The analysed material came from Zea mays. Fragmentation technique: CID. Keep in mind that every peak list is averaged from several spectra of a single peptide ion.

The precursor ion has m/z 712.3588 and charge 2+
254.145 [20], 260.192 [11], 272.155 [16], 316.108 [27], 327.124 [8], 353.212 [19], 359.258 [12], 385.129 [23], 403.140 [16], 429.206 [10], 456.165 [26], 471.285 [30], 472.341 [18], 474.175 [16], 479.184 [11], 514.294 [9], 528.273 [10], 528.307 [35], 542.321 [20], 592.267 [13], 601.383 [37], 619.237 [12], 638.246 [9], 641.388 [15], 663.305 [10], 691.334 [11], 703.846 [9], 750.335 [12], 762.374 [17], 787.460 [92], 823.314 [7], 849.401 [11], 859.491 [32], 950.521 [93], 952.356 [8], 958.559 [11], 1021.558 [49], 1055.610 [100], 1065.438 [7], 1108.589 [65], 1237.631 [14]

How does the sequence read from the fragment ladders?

The precursor's neutral mass is 1422.703 Da, given m/z 712.3588 and charge 2+.

Series: y; read from: C-terminus; start: water plus a proton (19.018):
y2 260.192: +241.174 = a gap that could be K + L/I
y3 359.258: +99.066 = V
y4 472.341: +113.083 = L/I
y5 601.383: +129.042 = E
y6 787.460: +186.077 = W
y7 950.521: +163.061 = Y
y8 1021.558: +71.037 = A
y9 1108.589: +87.031 = S
y10 1237.631: +129.042 = E
Intact peptide (MH+) less the final y ion: 186.08 = a gap that could be W, or A + D, or E + G

Reading from the N-terminal end, the b series starts at a proton (1.007):
b 316.108: +315.101 = a gap, left open
b 403.140: +87.032 = S
b 474.175: +71.035 = A
b 823.314: +349.139 = a gap that could be W + Y
b 952.356: +129.042 = E
b 1065.438: +113.082 = L/I
From the last b ion up to MH+ less water: 340.26 = a gap, left open

Result: <gap 186.08>ESAYWELV<gap 241.174>, incomplete where a mass is shown. L = Leu or Ile.

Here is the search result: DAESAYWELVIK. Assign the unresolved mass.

186.08: DA, 186.064 by calculation
241.174: IK, 241.179 by calculation
Calculated mass 1422.703 Da; observed 1422.703 Da.

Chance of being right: 0.99
Annotation:
mz,ion
950.521,y7
787.460,y6
1108.589,y9
1021.558,y8
601.383,y5
316.108,b3
456.165,b5-H2O
385.129,b4-H2O
472.341,y4
403.140,b4
474.175,b5
1237.631,y10
592.267,YWEL internal
359.258,y3
479.184,YWE internal
260.192,y2
528.273,WELV internal
429.206,WEL internal
952.356,b8
823.314,b7
1065.438,b9